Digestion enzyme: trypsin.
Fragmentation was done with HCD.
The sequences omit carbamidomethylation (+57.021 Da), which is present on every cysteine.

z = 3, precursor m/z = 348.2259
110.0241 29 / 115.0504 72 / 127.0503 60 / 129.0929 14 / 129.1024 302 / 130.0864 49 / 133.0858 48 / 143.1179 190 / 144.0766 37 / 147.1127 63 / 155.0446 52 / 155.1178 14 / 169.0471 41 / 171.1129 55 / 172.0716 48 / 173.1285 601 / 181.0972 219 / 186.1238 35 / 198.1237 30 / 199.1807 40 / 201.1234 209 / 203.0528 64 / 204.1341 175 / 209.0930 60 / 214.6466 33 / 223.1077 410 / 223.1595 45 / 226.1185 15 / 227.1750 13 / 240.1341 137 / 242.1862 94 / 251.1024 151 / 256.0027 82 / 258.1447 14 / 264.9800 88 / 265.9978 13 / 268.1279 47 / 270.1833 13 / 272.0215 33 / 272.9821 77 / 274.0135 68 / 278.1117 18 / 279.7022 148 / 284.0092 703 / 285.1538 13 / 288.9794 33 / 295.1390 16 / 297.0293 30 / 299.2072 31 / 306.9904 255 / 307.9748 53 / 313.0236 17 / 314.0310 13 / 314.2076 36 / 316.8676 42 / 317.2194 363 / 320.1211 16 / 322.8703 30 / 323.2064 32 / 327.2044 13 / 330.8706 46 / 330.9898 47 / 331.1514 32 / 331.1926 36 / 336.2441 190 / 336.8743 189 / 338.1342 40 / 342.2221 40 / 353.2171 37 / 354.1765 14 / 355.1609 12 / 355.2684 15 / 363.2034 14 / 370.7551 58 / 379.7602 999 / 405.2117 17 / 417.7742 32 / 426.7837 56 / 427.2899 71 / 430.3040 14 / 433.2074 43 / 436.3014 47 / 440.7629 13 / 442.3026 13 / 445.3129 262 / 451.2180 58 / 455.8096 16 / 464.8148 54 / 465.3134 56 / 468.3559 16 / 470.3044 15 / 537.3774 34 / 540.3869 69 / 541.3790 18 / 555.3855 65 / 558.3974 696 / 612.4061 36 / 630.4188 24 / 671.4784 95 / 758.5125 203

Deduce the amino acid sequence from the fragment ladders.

Precursor record: m/z 348.2259 | charge 3+ | neutral mass 1041.656 Da.

The y ladder begins at 19.018 (water plus a proton) and is read from the C-terminus:
y1 147.1127: +128.0949 = K
y2 204.1341: +57.0214 = G
y3 317.2194: +113.0853 = L/I
y4 445.3129: +128.0935 = K
y5 558.3974: +113.0845 = L/I
y6 671.4784: +113.0810 = L/I
y7 758.5125: +87.0341 = S
MH+ - last y ion: 284.15 = perhaps Q + R (order unknown)

Reading from the N-terminal end, the b series starts at a proton (1.007):
b2 172.0716: +171.0643 = perhaps G + N (order unknown)
b3 285.1538: +113.0822 = L/I

So far the sequence reads [171.0643 Da]LSLLKLGK, with masses in place of the unread parts. L is written for L/I.

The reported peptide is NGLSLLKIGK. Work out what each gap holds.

NG accounts for the 171.0643 gap (calc. 171.064).
Whole peptide: calculated 1041.655 Da, measured 1041.656.

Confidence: 99%
Matched peaks:
| m/z | ion |
|---|---|
| 147.11 | y1 |
| 204.13 | y2 |
| 317.22 | y3 |
| 445.31 | y4 |
| 223.16 | y4^2 |
| 558.40 | y5 |
| 279.70 | y5^2 |
| 671.48 | y6 |
| 336.24 | y6^2 |
| 758.51 | y7 |
| 379.76 | y7^2 |
| 436.30 | y8^2 |
| 464.81 | y9^2 |
| 172.07 | b2 |
| 285.15 | b3 |
| 129.10 | y1-H2O |
| 130.09 | y1-NH3 |
| 186.12 | y2-H2O |
| 299.21 | y3-H2O |
| 214.65 | y4-NH3^2 |
| 370.76 | y7-H2O^2 |
| 455.81 | y9-H2O^2 |
| 155.04 | b2-NH3 |
| 268.13 | b3-NH3 |
| 354.18 | b4-H2O |
| 355.16 | b4-NH3 |
| 144.08 | a2 |
| 342.22 | precursor-H2O^3 |
| 143.12 | internal-GL-CO |
| 171.11 | internal-GL |
| 173.13 | internal-LS-CO |
| 199.18 | internal-LL-CO |
| 201.12 | internal-LS |
| 227.18 | internal-LL |
| 240.13 | internal-GLS-H2O |
| 242.19 | internal-LK |
| 258.14 | internal-GLS |
| 314.21 | internal-LSL |
| 355.27 | internal-LLK |
| 427.29 | internal-LSLL |
| 442.30 | internal-SLLK |
| 468.36 | internal-LLKI |
| 465.31 | y9^2 M+1 |